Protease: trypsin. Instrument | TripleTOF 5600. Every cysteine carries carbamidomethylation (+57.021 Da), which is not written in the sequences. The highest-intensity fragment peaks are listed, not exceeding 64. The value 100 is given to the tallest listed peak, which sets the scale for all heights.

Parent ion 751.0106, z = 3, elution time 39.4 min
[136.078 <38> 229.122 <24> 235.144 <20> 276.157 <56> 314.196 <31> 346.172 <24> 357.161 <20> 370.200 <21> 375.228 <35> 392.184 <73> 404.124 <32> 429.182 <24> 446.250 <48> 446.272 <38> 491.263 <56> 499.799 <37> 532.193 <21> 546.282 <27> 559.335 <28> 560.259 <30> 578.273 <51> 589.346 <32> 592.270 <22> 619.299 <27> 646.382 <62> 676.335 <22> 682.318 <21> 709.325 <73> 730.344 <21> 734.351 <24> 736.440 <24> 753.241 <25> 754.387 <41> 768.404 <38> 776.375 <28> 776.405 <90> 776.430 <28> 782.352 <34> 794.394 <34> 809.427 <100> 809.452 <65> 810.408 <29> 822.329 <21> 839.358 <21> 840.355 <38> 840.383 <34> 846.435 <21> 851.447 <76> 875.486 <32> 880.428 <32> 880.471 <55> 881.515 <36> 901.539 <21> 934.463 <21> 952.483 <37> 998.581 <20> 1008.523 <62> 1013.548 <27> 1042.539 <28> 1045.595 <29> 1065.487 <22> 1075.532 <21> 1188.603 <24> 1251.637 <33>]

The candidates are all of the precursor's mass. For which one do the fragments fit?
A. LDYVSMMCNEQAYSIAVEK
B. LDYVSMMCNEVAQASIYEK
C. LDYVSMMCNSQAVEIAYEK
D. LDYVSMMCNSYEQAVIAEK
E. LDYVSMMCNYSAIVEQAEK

Best fit: A

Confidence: 0.99
Explained peaks:
276.157: y2
375.228: y3
559.335: y5
646.382: y6
809.452: y7
880.471: y8
1008.523: y9
1251.637: y11
229.122: b2
392.184: b3
578.273: b5
709.325: b6
840.355: b7
404.124: internal CNE
136.078: immonium Y